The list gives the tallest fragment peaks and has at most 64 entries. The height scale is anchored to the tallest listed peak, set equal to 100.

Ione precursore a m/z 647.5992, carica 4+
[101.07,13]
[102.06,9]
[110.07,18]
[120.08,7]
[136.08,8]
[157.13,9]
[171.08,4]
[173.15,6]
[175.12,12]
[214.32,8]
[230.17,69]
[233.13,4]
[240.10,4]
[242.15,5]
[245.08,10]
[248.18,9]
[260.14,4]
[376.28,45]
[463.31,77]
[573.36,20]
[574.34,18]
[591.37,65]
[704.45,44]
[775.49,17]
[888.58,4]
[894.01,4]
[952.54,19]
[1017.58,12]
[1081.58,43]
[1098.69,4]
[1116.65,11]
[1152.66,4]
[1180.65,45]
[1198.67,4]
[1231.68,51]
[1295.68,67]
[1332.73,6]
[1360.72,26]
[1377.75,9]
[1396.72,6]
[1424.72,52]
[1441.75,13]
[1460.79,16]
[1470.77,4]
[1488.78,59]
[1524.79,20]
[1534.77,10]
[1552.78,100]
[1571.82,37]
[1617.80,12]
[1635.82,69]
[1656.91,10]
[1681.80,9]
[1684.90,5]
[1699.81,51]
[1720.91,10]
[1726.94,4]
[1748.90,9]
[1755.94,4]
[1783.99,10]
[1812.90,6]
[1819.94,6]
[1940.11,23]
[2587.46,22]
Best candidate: [+229.1629]-MSM[+15.9949]K[+229.1629]EVDEQM[+15.9949]LAIQSK[+229.1629] (fairly high, 85%); [+229.1629]-M[+15.9949]SMK[+229.1629]EVDEQM[+15.9949]LAIQSK[+229.1629] (very low, 10%)
Modifications: a TMT 6/10/11-plex tag on the N-terminus, oxidation on M3, a TMT 6/10/11-plex tag on K4, oxidation on M10 and a TMT 6/10/11-plex tag on K16
Theoretical neutral mass: 2586.3676 Da
Mass error: +0.0 ppm
Bond coverage: 12 of 15
Observed mass: 2586.368 Da
Order not fixed by the main ion series: M1-K4
Fragment matches for the first candidate:
mz,ion
101.07,Imm-Q
102.06,Imm-E
230.17,whole tag
242.15,int. IQ
245.08,int. DE
376.28,y1
463.31,y2
573.36,y3-H2O
574.34,y3-NH3
591.37,y3
704.45,y4
775.49,y5
888.58,y6
952.54,b4
1017.58,b5-CH4SO
1081.58,b5
1116.65,b6-CH4SO
1152.66,a6
1180.65,b6
1231.68,b7-CH4SO
1295.68,b7
1360.72,b8-CH4SO
1396.72,a8
1424.72,b8
1488.78,b9-CH4SO
1524.79,a9
1534.77,b9-H2O
1552.78,b9
1635.82,b10-CH4SO
1681.80,b10-H2O
1699.81,b10
1748.90,b11-CH4SO
1812.90,b11
1819.94,b12-CH4SO

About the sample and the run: The biological material was derived from Homo sapiens. Proteolysis was carried out with trypsin. Run on Q Exactive HF-X. Note that fragments of known charge are reported as if singly charged.